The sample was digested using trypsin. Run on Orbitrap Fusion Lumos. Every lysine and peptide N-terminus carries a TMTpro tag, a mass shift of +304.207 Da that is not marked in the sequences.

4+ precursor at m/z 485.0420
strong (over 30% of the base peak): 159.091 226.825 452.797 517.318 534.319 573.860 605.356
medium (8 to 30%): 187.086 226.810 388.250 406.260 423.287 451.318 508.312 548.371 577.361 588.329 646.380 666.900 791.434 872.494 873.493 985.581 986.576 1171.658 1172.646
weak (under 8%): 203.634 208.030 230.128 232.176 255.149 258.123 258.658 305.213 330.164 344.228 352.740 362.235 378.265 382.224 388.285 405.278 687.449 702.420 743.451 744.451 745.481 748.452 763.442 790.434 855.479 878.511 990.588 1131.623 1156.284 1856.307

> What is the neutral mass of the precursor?
Using (m/z − 1.00728) × 4, the mass is 1936.139 Da.

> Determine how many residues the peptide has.
It contains 11 residues.

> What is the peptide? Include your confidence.
TQAWLESLRPK - secure, 99%

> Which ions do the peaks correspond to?
W immonium (159.091), internal AW-CO (230.128), internal AW (258.123), cleaved tag (305.213), internal LES (330.164), y3-NH3²⁺ (344.228), y3²⁺ (352.740), a1 (378.265), b1 (406.260), y1 (451.318), y5²⁺ (452.797), y6-H2O²⁺ (508.312), y6²⁺ (517.318), b2 (534.319), y2 (548.371), y7²⁺ (573.860), a3 (577.361), b3-NH3 (588.329), b3 (605.356), y8²⁺ (666.900), y3-NH3 (687.449), y9²⁺ (702.420), a4 (763.442), b4 (791.434)